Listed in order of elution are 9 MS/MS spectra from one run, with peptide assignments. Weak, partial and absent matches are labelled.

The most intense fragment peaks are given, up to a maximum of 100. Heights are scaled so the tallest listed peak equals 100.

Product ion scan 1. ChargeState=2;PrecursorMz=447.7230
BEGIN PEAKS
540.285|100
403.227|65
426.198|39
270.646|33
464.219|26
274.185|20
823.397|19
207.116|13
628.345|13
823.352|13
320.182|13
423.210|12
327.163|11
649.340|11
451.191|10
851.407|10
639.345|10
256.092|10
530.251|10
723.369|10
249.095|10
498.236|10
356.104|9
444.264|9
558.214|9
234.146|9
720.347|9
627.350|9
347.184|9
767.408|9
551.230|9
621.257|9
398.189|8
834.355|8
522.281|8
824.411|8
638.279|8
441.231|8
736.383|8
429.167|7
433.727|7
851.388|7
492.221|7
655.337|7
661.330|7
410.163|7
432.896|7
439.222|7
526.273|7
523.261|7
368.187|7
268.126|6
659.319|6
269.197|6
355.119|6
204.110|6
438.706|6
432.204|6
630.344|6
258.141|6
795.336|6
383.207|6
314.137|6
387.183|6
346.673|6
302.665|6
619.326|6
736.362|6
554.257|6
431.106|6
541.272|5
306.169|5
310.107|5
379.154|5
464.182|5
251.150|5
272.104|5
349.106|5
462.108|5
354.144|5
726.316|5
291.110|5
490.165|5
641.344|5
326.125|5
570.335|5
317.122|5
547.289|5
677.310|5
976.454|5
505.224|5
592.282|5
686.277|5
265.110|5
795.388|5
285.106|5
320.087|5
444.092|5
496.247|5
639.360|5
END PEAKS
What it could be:
#1 ASD(-h2o)VHEVR: 0.70
#2 AS(-h2o)DVHEVR: 0.20
The fragments leave the site open.
Protein's organism: Homo sapiens
Explained peaks, taking the likeliest candidate:
b3	256.092
y4++	270.646
y2	274.185
y5++	320.182
y3	403.227
a5	464.219
b5	492.221
y4-H2O	522.281
y4-NH3	523.261
y4	540.285
b6	621.257
y5	639.360
y6	736.383
y7	823.397

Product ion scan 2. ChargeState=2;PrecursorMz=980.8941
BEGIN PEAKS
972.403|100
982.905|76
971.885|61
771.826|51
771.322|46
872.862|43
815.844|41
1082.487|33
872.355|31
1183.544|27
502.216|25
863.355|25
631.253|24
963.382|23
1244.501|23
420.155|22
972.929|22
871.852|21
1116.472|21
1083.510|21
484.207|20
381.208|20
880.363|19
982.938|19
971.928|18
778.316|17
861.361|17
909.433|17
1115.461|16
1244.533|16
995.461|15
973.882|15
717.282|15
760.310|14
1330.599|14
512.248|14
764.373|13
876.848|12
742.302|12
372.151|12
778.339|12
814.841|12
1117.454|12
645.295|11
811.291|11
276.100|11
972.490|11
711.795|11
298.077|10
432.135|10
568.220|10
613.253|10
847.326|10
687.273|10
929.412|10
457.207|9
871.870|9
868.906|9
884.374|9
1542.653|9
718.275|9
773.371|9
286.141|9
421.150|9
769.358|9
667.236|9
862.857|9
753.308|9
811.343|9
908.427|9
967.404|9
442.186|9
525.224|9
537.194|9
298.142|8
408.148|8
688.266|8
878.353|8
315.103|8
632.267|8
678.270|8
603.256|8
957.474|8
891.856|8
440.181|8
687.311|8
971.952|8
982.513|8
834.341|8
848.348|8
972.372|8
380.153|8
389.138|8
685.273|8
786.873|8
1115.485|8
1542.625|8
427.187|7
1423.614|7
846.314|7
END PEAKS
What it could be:
#1 W(diox)NSPAEEGSSDC(cam)EVFSK: 0.90
Mods: dioxidation on W1 and carbamidomethylation on C12
Protein's organism: Homo sapiens
Explained peaks:
b2-H2O	315.103
y3	381.208
b3	420.155
y12-H2O++	678.270
y12++	687.273
b6	717.282
y6	769.358
y14++	771.322
y14++ M+1	771.826
y15++	814.841
b7	846.314
y16-H2O++	862.857
y16-NH3++	863.355
y16++	871.870
y7	884.374
precursor-H2O++	971.885
precursor-NH3++	972.372
y10	1115.461
y10 M+1	1116.472
y11	1244.501

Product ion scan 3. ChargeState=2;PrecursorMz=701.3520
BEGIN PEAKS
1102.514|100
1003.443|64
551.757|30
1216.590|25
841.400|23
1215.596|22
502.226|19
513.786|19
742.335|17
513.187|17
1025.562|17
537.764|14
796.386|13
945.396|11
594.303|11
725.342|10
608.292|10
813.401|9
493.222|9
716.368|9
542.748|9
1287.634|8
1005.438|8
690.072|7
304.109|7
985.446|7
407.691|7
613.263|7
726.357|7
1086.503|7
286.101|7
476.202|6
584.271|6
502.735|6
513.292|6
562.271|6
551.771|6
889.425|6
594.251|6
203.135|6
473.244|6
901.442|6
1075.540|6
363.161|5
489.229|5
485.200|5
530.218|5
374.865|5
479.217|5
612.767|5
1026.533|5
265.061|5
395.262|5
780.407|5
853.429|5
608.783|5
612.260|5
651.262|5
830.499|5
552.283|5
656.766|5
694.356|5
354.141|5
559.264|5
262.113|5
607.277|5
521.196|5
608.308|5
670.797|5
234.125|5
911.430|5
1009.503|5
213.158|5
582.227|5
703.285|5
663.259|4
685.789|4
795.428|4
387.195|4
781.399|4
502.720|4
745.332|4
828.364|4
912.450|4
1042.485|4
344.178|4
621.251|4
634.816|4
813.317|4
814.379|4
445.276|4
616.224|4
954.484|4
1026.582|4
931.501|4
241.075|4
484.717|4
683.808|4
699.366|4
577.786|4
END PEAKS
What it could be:
#1 NFTKPQDGDVIAP: 0.99
Mods: none
Protein's organism: Homo sapiens
Explained peaks:
a2	234.125
b2	262.113
b3	363.161
b7-NH3++	407.691
b4-H2O	473.244
b9-H2O++	493.222
b9++	502.226
b10-H2O++	542.748
b10++	551.757
y11-NH3++	562.271
b11++	608.308
PQDGDV internal	612.260
b12-H2O++	634.816
b6	716.368
y8-H2O	796.386
b7-H2O	813.401
y8	814.379
y9	911.430
b9-H2O	985.446
b9	1003.443
b10	1102.514
b11	1215.596
b11 M+1	1216.590
y12	1287.634

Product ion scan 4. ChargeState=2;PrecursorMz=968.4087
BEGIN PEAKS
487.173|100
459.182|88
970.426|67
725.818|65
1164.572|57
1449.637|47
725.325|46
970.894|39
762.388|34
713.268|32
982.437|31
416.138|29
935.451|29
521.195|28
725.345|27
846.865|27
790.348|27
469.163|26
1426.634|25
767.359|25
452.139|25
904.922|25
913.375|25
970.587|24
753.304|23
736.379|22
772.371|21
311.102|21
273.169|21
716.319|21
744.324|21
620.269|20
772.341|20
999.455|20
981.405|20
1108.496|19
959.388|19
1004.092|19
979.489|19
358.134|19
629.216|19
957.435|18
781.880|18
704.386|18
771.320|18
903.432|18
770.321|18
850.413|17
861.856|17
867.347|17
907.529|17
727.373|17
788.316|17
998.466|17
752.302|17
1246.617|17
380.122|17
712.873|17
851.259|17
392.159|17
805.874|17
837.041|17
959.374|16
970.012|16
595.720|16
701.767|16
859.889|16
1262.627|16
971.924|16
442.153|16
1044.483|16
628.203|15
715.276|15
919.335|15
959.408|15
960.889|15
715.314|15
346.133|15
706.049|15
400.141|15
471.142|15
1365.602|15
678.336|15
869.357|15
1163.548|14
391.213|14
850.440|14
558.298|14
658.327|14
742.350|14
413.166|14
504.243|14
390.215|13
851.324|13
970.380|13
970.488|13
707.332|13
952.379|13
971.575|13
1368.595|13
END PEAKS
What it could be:
#1 NEN(deam)GAPEDEENFEEAIK: 0.70
#2 N(deam)ENGAPEDEENFEEAIK: 0.10
The fragments leave the site open.
Explained peaks, taking the likeliest candidate:
b4	416.138
a5	459.182
b5-H2O	469.163
b5	487.173
b7	713.268
y12-H2O++	716.319
y12++	725.325
y6	736.379
y15++	846.865
y7	850.440
precursor-H2O++	959.408
y8	979.489
y9	1108.496
y12	1449.637

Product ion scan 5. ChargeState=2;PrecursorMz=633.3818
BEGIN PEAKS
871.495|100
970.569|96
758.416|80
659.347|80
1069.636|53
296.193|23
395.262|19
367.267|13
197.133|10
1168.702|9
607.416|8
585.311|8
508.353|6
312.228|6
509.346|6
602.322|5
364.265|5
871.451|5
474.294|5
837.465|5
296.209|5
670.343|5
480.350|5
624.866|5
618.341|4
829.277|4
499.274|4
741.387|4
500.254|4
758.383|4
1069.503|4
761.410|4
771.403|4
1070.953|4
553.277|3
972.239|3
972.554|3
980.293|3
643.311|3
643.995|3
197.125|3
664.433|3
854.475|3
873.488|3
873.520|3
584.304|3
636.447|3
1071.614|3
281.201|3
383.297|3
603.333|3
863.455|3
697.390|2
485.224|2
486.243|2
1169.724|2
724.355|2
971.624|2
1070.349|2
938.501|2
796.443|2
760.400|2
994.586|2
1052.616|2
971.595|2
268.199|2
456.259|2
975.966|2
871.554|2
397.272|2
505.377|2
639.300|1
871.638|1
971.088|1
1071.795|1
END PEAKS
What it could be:
#1 PVVVLVGQEAVR: 0.99
Mods: none
Protein's organism: Homo sapiens
Explained peaks:
b2	197.125
a3	268.199
b3	296.193
VVL internal	312.228
a4	367.267
b4	395.262
y4-H2O	456.259
a5	480.350
b5	508.353
y5-H2O	584.304
y5	602.322
b6	607.416
precursor-NH3++	624.866
y6	659.347
b7	664.433
y7-NH3	741.387
y7	758.416
y8-NH3	854.475
y8	871.495
y9	970.569
y10-NH3	1052.616
y10	1069.636
y11	1168.702

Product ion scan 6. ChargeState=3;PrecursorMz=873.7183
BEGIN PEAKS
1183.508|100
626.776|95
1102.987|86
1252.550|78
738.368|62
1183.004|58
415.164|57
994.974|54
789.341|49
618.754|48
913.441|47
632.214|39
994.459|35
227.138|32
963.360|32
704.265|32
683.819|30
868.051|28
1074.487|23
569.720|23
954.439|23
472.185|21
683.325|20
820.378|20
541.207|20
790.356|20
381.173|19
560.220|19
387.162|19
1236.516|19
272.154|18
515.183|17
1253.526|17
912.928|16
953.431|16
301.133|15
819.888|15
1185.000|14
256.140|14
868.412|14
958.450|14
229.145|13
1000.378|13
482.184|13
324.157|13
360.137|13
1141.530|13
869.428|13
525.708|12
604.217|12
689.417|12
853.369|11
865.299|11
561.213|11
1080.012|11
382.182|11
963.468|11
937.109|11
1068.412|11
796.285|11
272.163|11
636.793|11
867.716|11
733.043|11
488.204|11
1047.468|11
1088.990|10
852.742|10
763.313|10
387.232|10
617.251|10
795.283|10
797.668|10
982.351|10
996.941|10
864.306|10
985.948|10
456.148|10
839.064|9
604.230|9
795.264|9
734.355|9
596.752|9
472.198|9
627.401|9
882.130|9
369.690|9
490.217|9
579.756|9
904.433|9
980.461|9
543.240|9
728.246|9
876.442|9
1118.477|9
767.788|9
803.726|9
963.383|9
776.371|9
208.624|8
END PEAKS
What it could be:
#1 (+26)-DLC(cam)GC(cam)YSVSSVLPGC(cam)AEPWNHGK: 0.85
Mods: an acetaldehyde adduct on the N-terminus, carbamidomethylation on C3, carbamidomethylation on C5 and carbamidomethylation on C15
Protein's organism: Homo sapiens
Explained peaks:
a2	227.138
y6++	369.690
a3	387.162
b3	415.164
b4	472.185
a5	604.217
y11++	626.776
b5	632.214
y12++	683.325
y6	738.368
y14++	776.371
b6	795.283
y15++	819.888
b7-H2O	864.306
precursor-H2O+++	867.716
precursor-NH3+++	868.051
y16++	869.428
y17-NH3++	904.433
y17++	912.928
b8-H2O	963.360
y18-NH3++	985.948
y18++	994.459
b9	1068.412
y19++	1074.487
y20++	1102.987
y21++	1183.004
y21++ M+1	1183.508
b11-H2O	1236.516
y11	1252.550

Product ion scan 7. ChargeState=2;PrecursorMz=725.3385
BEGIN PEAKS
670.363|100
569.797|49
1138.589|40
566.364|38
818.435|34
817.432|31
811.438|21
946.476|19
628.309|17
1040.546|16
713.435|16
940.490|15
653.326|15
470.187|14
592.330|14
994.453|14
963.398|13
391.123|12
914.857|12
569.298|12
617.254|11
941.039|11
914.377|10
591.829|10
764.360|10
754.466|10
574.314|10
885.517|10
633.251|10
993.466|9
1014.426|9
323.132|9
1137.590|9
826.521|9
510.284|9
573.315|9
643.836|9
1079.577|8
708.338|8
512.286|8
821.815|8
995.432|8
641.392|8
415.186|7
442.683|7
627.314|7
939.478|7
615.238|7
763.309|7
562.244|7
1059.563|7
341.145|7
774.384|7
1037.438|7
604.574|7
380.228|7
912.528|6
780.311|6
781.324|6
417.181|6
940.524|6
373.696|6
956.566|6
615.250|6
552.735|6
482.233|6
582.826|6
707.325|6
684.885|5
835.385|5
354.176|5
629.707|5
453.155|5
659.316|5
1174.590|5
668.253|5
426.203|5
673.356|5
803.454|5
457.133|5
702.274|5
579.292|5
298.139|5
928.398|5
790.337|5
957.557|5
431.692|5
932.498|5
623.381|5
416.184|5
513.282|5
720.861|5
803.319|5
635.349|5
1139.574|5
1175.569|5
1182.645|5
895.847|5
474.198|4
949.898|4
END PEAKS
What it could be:
#1 W(diox)GDIEFPPPFGR: 0.85
Mods: dioxidation on W1
Protein's organism: Homo sapiens
Explained peaks:
b3	391.123
y5	573.315
y10-NH3++	579.292
b5-H2O	615.238
b5	633.251
y6	670.363
b6	780.311
y7	817.432
y8	946.476
y9	1059.563
y10	1174.590

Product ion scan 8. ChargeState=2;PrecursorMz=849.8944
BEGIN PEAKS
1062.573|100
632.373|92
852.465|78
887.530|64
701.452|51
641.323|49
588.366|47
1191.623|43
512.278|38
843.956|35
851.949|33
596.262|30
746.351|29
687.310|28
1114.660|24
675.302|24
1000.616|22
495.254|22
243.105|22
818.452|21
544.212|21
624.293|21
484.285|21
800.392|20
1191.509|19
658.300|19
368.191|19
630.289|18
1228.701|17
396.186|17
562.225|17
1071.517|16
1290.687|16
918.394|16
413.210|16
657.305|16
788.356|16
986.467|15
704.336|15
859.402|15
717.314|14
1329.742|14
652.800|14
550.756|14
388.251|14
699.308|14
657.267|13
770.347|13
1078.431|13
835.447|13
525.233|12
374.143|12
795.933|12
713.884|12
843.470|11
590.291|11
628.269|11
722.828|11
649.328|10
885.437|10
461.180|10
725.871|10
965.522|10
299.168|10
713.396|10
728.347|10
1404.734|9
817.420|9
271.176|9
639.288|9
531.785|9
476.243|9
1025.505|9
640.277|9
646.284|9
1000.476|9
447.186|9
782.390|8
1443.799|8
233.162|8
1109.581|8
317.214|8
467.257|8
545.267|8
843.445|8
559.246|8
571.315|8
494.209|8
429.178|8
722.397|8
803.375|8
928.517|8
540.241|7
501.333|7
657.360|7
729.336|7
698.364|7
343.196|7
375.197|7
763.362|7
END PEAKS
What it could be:
#1 NQMSTIAGDC(cam)LLSAAF: 0.90
Mods: carbamidomethylation on C10
Protein's organism: Homo sapiens
Explained peaks:
b2	243.105
b3	374.143
b4	461.180
b5-H2O	544.212
b5	562.225
b6-H2O	657.305
b6	675.302
b7-H2O	728.347
b7-NH3	729.336
b7	746.351
b8	803.375
b9	918.394
b10	1078.431
b11	1191.509

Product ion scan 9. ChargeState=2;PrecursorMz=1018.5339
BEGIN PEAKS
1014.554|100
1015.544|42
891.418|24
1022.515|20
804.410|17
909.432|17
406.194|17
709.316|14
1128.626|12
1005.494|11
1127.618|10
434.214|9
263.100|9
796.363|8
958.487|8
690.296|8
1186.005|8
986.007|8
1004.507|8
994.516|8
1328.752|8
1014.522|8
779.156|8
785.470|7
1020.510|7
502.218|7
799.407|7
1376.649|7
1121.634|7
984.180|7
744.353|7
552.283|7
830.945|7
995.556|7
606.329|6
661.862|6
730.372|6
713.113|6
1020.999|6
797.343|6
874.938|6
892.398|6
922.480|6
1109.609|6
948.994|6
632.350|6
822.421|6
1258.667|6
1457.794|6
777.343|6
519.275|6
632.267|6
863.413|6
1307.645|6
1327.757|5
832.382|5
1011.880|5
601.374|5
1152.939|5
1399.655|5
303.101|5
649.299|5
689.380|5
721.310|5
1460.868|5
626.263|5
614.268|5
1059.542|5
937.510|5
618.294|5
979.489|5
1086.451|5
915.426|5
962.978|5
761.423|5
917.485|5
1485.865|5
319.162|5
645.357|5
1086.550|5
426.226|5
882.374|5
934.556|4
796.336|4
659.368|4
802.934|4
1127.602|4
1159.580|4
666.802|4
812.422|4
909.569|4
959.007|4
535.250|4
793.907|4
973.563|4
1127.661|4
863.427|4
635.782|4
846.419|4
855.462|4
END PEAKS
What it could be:
#1 FDGIFESLLPIN(deam)GLLSGDK: 0.99
Mods: deamidation on N12
Protein's organism: Homo sapiens
Explained peaks:
b2	263.100
y3	319.162
y4	406.194
y5	519.275
y6	632.350
y7	689.380
b6	709.316
y15-NH3++	793.907
b7	796.363
y8	804.410
b8-H2O	891.418
b8	909.432
y9	917.485
a9	994.516
b9-H2O	1004.507
y10	1014.554
b9	1022.515
y11-H2O	1109.609
y11	1127.618
y11 M+1	1128.626
y13	1327.757
y13 M+1	1328.752

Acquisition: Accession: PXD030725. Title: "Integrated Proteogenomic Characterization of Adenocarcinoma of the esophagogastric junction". The sample originates from Homo sapiens. Sample conditions: material: esophagogastric junction tissue. The digest was prepared with trypsin. Mass spectrometer used: autoflex.